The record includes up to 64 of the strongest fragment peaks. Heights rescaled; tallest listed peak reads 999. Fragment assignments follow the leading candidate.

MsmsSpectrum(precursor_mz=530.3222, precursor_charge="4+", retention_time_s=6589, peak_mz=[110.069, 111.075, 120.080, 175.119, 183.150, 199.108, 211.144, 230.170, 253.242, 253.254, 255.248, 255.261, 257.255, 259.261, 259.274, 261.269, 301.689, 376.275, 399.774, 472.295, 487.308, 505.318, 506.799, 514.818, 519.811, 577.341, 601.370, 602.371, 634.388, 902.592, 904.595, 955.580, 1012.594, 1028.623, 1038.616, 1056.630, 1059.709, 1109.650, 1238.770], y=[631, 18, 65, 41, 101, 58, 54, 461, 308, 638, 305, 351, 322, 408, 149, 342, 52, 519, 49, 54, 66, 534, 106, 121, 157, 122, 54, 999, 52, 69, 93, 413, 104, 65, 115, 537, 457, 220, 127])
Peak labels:
376.275	y1+ +K(+229.16)
505.318	y2+ +E
602.371	y3+ +P
301.689	y3++
955.580	b6+
1056.630	b7+ +T
577.341	b8++ +P
487.308	y2-H2O+
1038.616	b7-H2O+
519.811	b7-H2O++
1028.623	a7+
183.150	internal PL-CO
199.108	internal TP
211.144	internal PL
110.069	imm H
230.170	intact tag
Call: (+229.16)-LREVVETPLLHPEK(+229.16) (90%)
Chemical formula: C91[13C]8H166N22[15N]2O26
Monoisotopic mass: 2117.2614 Da
Error: -0.8 ppm
Cleavages seen: 6 of 13
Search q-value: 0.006
Taxon: Mytilus galloprovincialis
Measured neutral mass: 2117.260 Da

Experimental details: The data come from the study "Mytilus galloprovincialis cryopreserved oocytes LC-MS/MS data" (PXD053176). Source organism: Mytilus galloprovincialis. The sample: material: oocytes; multiplexed conditions: seawater control, DMSO 1.5 M, ethylene glycol 1.5 M, each cryoprotectant with flash freezing or monitored slow freezing; fraction: 5. Protease used: trypsin. The instrument in this experiment was LTQ Orbitrap Elite.